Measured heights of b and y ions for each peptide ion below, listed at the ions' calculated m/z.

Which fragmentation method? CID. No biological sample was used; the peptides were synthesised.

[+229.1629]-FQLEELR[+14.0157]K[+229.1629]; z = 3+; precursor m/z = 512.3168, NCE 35
330.242|100 <y3(2+)>
376.276|14 <y1>
377.239|6 <b1>
394.763|15 <y4(2+)>
459.285|1 <y5(2+)>
505.297|5 <b2>
515.827|1 <y6(2+)>
580.337|5 <b7(2+)>
618.381|5 <b3>
747.424|12 <b4>
876.466|28 <b5>
989.551|2 <b6>

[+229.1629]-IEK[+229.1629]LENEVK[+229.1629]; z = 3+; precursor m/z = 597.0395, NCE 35
188.642|3 <y1(2+)>
343.254|18 <b1>
359.718|2 <y4(2+)>
376.276|39 <y1>
415.281|27 <b3(2+)>
424.240|1 <y5(2+)>
471.823|31 <b4(2+)>
472.297|35 <b2>
475.344|52 <y2>
480.782|3 <y6(2+)>
536.344|100 <b5(2+)>
593.366|2 <b6(2+)>
604.387|13 <y3>
657.887|76 <b7(2+)>
659.411|38 <y7(2+)>
707.421|45 <b8(2+)>
718.430|57 <y4>
723.932|40 <y8(2+)>
829.555|8 <b3>
847.472|17 <y5>
942.639|2 <b4>
960.556|11 <y6>
1071.681|3 <b5>
1185.724|2 <b6>
1314.767|2 <b7>
1413.835|2 <b8>

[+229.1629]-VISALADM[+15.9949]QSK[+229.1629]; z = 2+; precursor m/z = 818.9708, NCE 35
329.239|33 <b1>
442.323|33 <b2>
529.355|17 <b3>
600.392|33 <b4>
713.476|50 <b5>
738.402|67 <y4>
784.513|33 <b6>
853.429|17 <y5>
899.540|100 <b7>
924.466|33 <y6>
1037.550|17 <y7>
1195.619|33 <y9>
1308.703|33 <y10>

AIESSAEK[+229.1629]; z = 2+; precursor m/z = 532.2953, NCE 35
185.128|11 <b2>
314.171|13 <b3>
332.197|1 <y4(2+)>
375.713|8 <y5(2+)>
376.276|60 <y1>
401.203|15 <b4>
440.235|54 <y6(2+)>
488.235|25 <b5>
496.777|7 <y7(2+)>
505.318|100 <y2>
559.272|42 <b6>
576.355|52 <y3>
663.387|19 <y4>
688.315|30 <b7>
750.419|37 <y5>
879.462|12 <y6>

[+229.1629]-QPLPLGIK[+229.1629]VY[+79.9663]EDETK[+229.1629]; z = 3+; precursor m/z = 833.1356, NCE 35
303.687|1 <y3(2+)>
358.229|65 <b1>
376.276|28 <y1>
425.721|1 <y5(2+)>
455.282|8 <b2>
477.323|18 <y2>
547.236|1 <y6(2+)>
568.366|30 <b3>
606.366|69 <y3>
653.437|45 <b8(2+)>
665.418|1 <b4>
702.971|30 <b9(2+)>
721.393|17 <y4>
775.399|40 <y8(2+)>
778.502|14 <b5>
824.486|36 <b10(2+)>
835.524|3 <b6>
850.436|13 <y5>
860.452|29 <y10(2+)>
889.007|21 <b11(2+)>
916.994|14 <y11(2+)>
946.520|100 <b12(2+)>
948.608|21 <b7>
965.521|72 <y12(2+)>
1011.042|24 <b13(2+)>
1022.063|64 <y13(2+)>
1061.566|28 <b14(2+)>
1070.589|93 <y14(2+)>
1093.465|12 <y6>
1192.534|19 <y7>
1305.866|1 <b8>
1549.792|1 <y8>
1719.897|1 <y10>

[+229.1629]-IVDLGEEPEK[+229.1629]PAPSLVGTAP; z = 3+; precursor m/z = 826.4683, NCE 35
784.950|100 <b10(2+)>
868.995|50 <b12(2+)>
909.504|8 <y10>
985.540|17 <b7>
1017.580|33 <b15(2+)>
1067.114|58 <b16(2+)>
1068.075|8 <y19(2+)>
1146.149|33 <b18(2+)>
1181.667|50 <b19(2+)>

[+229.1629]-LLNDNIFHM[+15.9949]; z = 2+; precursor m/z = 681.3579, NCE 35
303.112|20 <y2>
343.254|5 <b1>
450.181|15 <y3>
456.338|8 <b2>
570.381|5 <b3>
598.835|85 <b8(2+)>
685.408|12 <b4>
799.451|15 <b5>
912.535|52 <b6>
1019.461|2 <y8>
1059.604|100 <b7>
1196.662|5 <b8>

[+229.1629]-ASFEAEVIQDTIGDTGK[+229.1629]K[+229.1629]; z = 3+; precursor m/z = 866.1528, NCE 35
301.207|7 <b1>
367.270|3 <y2(2+)>
376.276|12 <y1>
388.239|6 <b2>
395.781|5 <y3(2+)>
446.305|90 <y4(2+)>
503.818|9 <y5(2+)>
532.329|24 <y6(2+)>
535.308|9 <b3>
588.871|12 <y7(2+)>
639.395|100 <y8(2+)>
664.350|39 <b4>
696.909|18 <y9(2+)>
733.534|10 <y2>
735.387|44 <b5>
760.938|17 <y10(2+)>
790.555|15 <y3>
817.480|17 <y11(2+)>
891.603|33 <y4>
931.535|10 <y13(2+)>
963.498|65 <b7>
967.054|28 <y14(2+)>
1006.630|13 <y5>
1031.575|8 <y15(2+)>
1063.651|68 <y6>
1076.583|41 <b8>
1105.109|14 <y16(2+)>
1111.091|21 <b17(2+)>
1148.625|21 <y17(2+)>
1176.735|15 <y7>
1204.641|12 <b9>
1277.783|11 <y8>
1319.668|30 <b10>
1392.810|9 <y9>
1420.716|4 <b11>
1520.868|4 <y10>
1533.800|3 <b12>
1590.821|2 <b13>
1633.953|3 <y11>
1705.848|19 <b14>

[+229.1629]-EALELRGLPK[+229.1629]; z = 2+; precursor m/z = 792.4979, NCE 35
359.213|12 <b1>
376.276|7 <y1>
400.271|1 <y5(2+)>
430.250|10 <b2>
456.813|23 <y6(2+)>
471.285|1 <b6(2+)>
473.328|61 <y2>
499.795|2 <b7(2+)>
521.335|2 <y7(2+)>
543.334|12 <b3>
556.337|3 <b8(2+)>
577.877|3 <y8(2+)>
586.413|4 <y3>
604.864|7 <b9(2+)>
613.395|100 <y9(2+)>
643.434|26 <y4>
672.377|38 <b4>
785.461|4 <b5>
799.535|5 <y5>
912.619|32 <y6>
941.562|16 <b6>
998.583|4 <b7>
1041.662|7 <y7>
1111.667|30 <b8>
1154.746|7 <y8>
1208.720|4 <b9>
1225.783|13 <y9>

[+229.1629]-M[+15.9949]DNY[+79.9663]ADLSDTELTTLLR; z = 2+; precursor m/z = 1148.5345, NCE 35
377.206|8 <b1>
401.287|3 <y3>
473.782|3 <y8(2+)>
492.233|13 <b2>
502.335|7 <y4>
531.295|1 <y9(2+)>
574.812|3 <y10(2+)>
603.382|9 <y5>
606.275|3 <b3>
716.466|26 <y6>
845.509|9 <y7>
849.305|6 <b4>
902.922|5 <y15(2+)>
920.342|13 <b5>
946.557|100 <y8>
960.435|3 <y16(2+)>
1035.369|67 <b6>
1061.584|20 <y9>
1148.616|1 <y10>
1235.485|4 <b8>
1261.700|96 <y11>
1350.512|38 <b9>
1376.727|17 <y12>
1447.764|10 <y13>
1451.560|3 <b10>
1580.603|9 <b11>
1690.794|6 <y14>
1693.687|5 <b12>
1794.734|2 <b13>
1804.836|29 <y15>
1919.863|12 <y16>

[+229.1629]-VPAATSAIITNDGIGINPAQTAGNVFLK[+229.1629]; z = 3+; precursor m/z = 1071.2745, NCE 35
329.239|14 <b1>
376.276|28 <y1>
489.360|26 <y2>
497.328|8 <b3>
539.827|6 <y8(2+)>
568.366|13 <b4>
603.856|3 <y9(2+)>
636.428|77 <y3>
669.413|9 <b5>
687.901|41 <y11(2+)>
735.497|29 <y4>
744.922|46 <y12(2+)>
756.445|8 <b6>
801.464|6 <y13(2+)>
827.482|27 <b7>
829.975|68 <y14(2+)>
849.540|18 <y5>
886.517|9 <y15(2+)>
906.561|85 <y6>
915.028|14 <y16(2+)>
940.567|76 <b8>
972.541|13 <y17(2+)>
977.598|45 <y7>
1029.563|12 <y18(2+)>
1053.651|87 <b9>
1078.646|35 <y8>
1080.087|17 <y19(2+)>
1136.629|15 <y20(2+)>
1154.698|28 <b10>
1193.171|4 <y21(2+)>
1206.704|18 <y9>
1268.741|10 <b11>
1272.205|3 <y23(2+)>
1277.741|5 <y10>
1358.248|9 <y25(2+)>
1374.794|64 <y11>
1383.768|21 <b12>
1440.790|9 <b13>
1442.292|6 <y27(2+)>
1488.837|100 <y12>
1553.874|54 <b14>
1601.921|4 <y13>
1610.895|8 <b15>
1658.943|26 <y14>
1723.979|45 <b16>
1838.022|22 <b17>

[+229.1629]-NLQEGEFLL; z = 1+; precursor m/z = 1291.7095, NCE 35
457.297|7 <b2>
585.356|15 <b3>
714.398|25 <b4>
771.420|10 <b5>
900.462|58 <b6>
1047.531|81 <b7>
1160.615|100 <b8>

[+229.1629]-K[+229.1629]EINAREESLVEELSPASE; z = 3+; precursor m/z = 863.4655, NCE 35
403.182|16 <y4>
472.302|2 <b4(2+)>
490.214|6 <y5>
585.872|1 <b6(2+)>
587.428|1 <b1>
650.393|1 <b7(2+)>
714.914|4 <b8(2+)>
716.471|1 <b2>
732.341|2 <y7>
758.430|2 <b9(2+)>
814.972|37 <b10(2+)>
823.399|1 <y15(2+)>
864.506|1 <b11(2+)>
929.028|18 <b12(2+)>
993.549|31 <b13(2+)>
1050.091|55 <b14(2+)>
1093.607|100 <b15(2+)>
1177.652|11 <b17(2+)>
1221.168|2 <b18(2+)>